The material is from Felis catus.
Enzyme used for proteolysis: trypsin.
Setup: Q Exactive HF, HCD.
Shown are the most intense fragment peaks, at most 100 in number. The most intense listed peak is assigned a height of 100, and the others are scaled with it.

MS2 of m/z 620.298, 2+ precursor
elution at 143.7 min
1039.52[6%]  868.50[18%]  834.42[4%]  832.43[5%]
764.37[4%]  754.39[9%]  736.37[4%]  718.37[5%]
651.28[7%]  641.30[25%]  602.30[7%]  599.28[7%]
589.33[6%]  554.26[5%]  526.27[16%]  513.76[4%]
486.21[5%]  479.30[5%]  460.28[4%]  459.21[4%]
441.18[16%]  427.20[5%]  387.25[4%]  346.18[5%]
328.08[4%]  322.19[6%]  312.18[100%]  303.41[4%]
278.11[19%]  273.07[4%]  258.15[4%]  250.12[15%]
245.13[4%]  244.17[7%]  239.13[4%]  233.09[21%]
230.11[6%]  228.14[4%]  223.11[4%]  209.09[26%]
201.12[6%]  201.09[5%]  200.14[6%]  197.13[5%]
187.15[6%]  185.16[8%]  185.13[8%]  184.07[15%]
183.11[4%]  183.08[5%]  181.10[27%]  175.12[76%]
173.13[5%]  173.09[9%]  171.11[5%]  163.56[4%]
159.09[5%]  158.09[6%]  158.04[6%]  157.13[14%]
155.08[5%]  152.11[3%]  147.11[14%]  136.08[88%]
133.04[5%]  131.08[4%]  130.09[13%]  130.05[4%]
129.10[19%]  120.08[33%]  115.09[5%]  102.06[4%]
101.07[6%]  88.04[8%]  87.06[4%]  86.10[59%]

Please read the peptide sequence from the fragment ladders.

The 2+ precursor ion, m/z 620.298, has neutral mass 1238.581 Da.

y series, C-terminal residue first, counted from water plus a proton (19.018):
y1 175.12: +156.10 = R
y2 312.18: +137.06 = H
y3 427.20: +115.02 = D
y4 526.27: +99.07 = V
y5 641.30: +115.03 = D
y6 754.39: +113.09 = L/I
Beyond the last y ion, up to the whole peptide (MH+): 485.20 = a gap that this step does not resolve

Starting from a proton (1.007), the b series reads from the N-terminus:
b2 209.09: +208.08 = perhaps A + H (order unknown)
b4 486.21: +277.12 = perhaps N + Y (order unknown)
b5 599.28: +113.07 = L/I

What the steps support is <208.08><277.12>LDVDHR; they leave the rest open. Mass does not tell L from I, so L stands for either.

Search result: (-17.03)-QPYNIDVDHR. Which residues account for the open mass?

- (-17.03)-QP: calculated 208.085, observed 208.08
- YN: calculated 277.106, observed 277.12
Its calculated mass is 1238.568 Da, and the precursor gives 1238.581.

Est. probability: 99%
Fragment ions:
Imm-L/I 86.10
Imm-N 87.06
Imm-D 88.04
Imm-Q 101.07
Imm-Y 136.08
y1-NH3 158.09
y1 175.12
a2 181.10
b2 209.09
int(YN-CO) 250.12
int(YN) 278.11
y2 312.18
y3 427.20
b4 486.21
y4 526.27
b5 599.28
y5 641.30
y6-H2O 736.37
y6 754.39